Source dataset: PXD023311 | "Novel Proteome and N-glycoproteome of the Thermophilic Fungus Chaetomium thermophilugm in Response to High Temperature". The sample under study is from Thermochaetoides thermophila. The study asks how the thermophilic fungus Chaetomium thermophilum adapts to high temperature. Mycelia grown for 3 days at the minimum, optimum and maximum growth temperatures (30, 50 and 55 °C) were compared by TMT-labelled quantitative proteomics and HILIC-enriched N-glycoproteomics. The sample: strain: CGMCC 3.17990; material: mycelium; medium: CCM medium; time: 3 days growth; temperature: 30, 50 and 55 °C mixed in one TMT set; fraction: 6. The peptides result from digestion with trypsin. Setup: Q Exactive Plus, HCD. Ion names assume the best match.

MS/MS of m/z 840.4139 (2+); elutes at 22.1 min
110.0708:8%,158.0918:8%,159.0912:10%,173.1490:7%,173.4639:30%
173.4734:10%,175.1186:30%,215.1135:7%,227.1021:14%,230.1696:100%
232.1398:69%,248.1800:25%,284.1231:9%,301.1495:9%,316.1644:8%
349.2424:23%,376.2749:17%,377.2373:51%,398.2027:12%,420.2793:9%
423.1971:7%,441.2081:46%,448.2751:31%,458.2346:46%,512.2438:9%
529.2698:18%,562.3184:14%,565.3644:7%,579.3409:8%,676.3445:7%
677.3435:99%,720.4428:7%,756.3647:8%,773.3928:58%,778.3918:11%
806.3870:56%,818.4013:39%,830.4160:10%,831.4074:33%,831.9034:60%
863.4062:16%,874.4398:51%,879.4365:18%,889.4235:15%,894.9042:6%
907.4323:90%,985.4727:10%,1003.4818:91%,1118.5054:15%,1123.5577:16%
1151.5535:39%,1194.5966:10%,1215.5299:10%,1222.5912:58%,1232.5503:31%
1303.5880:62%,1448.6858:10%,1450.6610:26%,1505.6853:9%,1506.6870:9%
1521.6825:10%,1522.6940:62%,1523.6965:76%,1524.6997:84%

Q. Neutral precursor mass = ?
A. Using (m/z − 1.00728) × 2, the mass is 1678.813 Da.

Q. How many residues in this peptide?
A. Number of residues: 13.

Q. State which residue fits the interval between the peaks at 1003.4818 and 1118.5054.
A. Here the gap is 115.0236, a match for aspartate (D) with its residue mass of 115.0269.

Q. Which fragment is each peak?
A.
175.12  y1
232.14  y2
458.23  y4
529.27  y5
676.34  y6
773.39  y7
874.44  y8
1003.48  y9
1118.51  y10
1232.55  y11
1303.59  y12
377.24  b1
448.28  b2
562.32  b3
677.34  b4
806.39  b5
907.43  b6
1151.55  b8
1222.59  b9
1448.69  b11
158.09  y1-NH3
215.11  y2-NH3
441.21  y4-NH3
512.24  y5-NH3
756.36  y7-NH3
985.47  y9-H2O
1215.53  y11-NH3
889.42  b6-H2O
349.24  a1
420.28  a2
778.39  a5
879.44  a6
1123.56  a8
1194.60  a9
831.41  parent-H2O++
831.90  parent-NH3++
227.10  internal PE
284.12  internal PEG
316.16  internal PFA
230.17  tag ion

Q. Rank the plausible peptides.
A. [TMT6plex]-FANDETPFAPEGR
Estimated probability: 99%

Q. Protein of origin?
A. Putative cap-binding protein (CTHT_0061970, G0SE05, Chaetomium thermophilum), residues 538 to 550.